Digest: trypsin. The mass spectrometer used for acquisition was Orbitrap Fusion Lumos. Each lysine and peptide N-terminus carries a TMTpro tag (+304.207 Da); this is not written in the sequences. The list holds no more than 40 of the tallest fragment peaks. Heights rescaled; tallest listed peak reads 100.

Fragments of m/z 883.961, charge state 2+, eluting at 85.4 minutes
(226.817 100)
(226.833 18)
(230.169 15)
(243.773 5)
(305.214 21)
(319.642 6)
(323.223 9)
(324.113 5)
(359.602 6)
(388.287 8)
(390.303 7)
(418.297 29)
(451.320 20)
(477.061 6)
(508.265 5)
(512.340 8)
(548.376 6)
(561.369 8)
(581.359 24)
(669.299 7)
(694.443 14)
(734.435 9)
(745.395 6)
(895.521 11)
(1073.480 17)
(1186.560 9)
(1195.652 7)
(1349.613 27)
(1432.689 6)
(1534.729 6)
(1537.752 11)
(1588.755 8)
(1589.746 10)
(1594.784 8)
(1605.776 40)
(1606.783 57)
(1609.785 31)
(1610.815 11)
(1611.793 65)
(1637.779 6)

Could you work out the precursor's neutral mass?
The value is 1765.907 Da, the product of (m/z − 1.00728) and 2.

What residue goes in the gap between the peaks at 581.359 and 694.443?
Gap of 113.084 observed, consistent with residue mass 113.084 for leucine or isoleucine (L/I).

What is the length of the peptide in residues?
A total of 11 residues.

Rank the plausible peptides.
LYLSNWNYFSR
Probability correct: 99%
Lower-ranked matches: nothing close

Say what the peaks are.
mz,ion
418.297,b1
1349.613,y10
581.359,b2
305.214,intact tag
1073.480,y8
694.443,b3
895.521,b5
1186.560,y9
669.299,y5-NH3
1195.652,b7
390.303,a1

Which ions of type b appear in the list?
b1, b2, b3, b5 and b7.

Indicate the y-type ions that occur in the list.
y8, y9 and y10.

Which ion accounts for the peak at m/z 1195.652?
The peak at m/z 1195.652 comes from b7, that is, the first 7 residues (LYLSNWN), charge 1+.

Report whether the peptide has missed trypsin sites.
It has none.